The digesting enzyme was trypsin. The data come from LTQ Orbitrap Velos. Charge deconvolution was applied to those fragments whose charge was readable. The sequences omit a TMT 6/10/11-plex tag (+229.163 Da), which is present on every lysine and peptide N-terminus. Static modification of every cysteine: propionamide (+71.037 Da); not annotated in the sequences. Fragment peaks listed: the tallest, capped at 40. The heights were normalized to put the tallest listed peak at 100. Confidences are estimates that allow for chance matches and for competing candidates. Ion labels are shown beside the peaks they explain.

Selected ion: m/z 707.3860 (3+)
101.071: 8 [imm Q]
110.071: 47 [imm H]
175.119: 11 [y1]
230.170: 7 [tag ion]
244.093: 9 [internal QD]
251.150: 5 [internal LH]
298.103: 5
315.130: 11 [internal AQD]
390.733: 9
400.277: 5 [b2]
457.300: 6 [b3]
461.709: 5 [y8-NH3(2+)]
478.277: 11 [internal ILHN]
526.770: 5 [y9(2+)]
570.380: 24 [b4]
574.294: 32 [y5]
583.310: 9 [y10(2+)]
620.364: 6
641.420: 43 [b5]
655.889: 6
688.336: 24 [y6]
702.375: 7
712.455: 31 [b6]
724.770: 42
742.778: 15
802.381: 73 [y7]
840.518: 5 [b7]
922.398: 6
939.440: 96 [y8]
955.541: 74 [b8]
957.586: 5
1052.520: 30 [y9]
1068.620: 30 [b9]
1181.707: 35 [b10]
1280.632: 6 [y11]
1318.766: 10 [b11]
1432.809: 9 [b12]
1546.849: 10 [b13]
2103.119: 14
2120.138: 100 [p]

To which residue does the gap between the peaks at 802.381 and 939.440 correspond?
The spacing comes out at 137.059. That corresponds to histidine (H), residue mass 137.059.

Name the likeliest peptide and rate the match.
{"GIGLAAQDILHNNPSSQR": "high, 99%"}